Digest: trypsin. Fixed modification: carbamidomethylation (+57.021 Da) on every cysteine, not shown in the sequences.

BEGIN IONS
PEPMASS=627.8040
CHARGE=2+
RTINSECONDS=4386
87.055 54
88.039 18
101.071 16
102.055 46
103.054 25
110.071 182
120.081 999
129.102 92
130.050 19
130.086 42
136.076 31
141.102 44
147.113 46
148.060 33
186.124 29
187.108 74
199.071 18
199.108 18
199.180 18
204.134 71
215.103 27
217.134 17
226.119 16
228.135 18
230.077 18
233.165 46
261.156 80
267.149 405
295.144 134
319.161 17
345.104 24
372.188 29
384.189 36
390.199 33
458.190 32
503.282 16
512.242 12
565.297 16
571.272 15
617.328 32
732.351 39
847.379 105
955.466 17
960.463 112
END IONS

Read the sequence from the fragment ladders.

Converting the precursor at m/z 627.8040 (2+) to neutral mass gives 1253.593 Da.

In the y series, reading runs from the C-terminus and begins at water plus a proton (19.018):
y1 147.113: +128.095 = K
y2 261.156: +114.043 = N
y3 390.199: +129.043 = E
y4 503.282: +113.083 = L/I
y5 617.328: +114.046 = N
y6 732.351: +115.023 = D
y7 847.379: +115.028 = D
y8 960.463: +113.084 = L/I
From the last y ion up to MH+: 294.14 = perhaps F + F

Result: [294.14]LDDNLENK, incomplete where a mass is shown. L is written for L/I.

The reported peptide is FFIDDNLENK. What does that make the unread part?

294.14 Da is FF, whose residues add up to 294.137.
The peptide's calculated mass is 1253.593 Da.

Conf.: 99%
Ions assigned: N immonium = 87.055; D immonium = 88.039; E immonium = 102.055; F immonium = 120.081; y1-H2O = 129.102; y1-NH3 = 130.086; y1 = 147.113; internal NL = 228.135; internal DN = 230.077; y2 = 261.156; a2 = 267.149; b2 = 295.144; internal DDN = 345.104; y3-H2O = 372.188; y3 = 390.199; internal IDDN = 458.190; y4 = 503.282; y5 = 617.328; y6 = 732.351; y7 = 847.379; y8 = 960.463